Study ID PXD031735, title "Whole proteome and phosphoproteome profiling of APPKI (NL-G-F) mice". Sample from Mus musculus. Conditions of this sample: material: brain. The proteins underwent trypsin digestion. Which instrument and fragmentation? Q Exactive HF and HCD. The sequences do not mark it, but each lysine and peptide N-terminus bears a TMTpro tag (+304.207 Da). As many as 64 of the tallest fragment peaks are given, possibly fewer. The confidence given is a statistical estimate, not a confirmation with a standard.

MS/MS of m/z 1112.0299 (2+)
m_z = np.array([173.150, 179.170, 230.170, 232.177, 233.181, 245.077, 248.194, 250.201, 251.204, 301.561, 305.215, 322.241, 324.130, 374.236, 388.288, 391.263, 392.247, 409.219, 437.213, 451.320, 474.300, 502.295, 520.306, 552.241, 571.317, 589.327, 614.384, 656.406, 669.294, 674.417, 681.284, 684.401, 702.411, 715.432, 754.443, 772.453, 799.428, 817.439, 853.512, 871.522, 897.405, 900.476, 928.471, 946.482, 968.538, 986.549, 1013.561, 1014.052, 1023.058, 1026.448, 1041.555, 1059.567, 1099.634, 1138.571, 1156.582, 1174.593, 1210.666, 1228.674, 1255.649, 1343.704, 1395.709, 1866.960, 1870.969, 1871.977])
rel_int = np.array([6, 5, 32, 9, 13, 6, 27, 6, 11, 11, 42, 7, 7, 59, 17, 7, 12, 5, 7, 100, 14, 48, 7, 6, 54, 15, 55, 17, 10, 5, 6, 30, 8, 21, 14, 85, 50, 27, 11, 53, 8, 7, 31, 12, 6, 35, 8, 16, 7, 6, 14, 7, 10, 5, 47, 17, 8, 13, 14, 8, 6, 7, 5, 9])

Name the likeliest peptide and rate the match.
S(+79.97)QS(+79.97)IDEIDVGTYK, 0.98

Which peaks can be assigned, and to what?
305.215 -> cleaved tag, 451.320 -> y(1), 502.295 -> b(2)-H3PO4, 614.384 -> y(2), 669.294 -> b(3)-H3PO4, 715.432 -> y(3), 754.443 -> y(4)-H2O, 772.453 -> y(4), 853.512 -> y(5)-H2O, 871.522 -> y(5), 897.405 -> b(5)-H3PO4, 968.538 -> y(6)-H2O, 986.549 -> y(6), 1026.448 -> b(6)-H3PO4, 1099.634 -> y(7), 1210.666 -> y(8)-H2O, 1228.674 -> y(8), 1343.704 -> y(9)

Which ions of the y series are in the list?
y1, y2, y3, y4, y5, y6, y7, y8 and y9.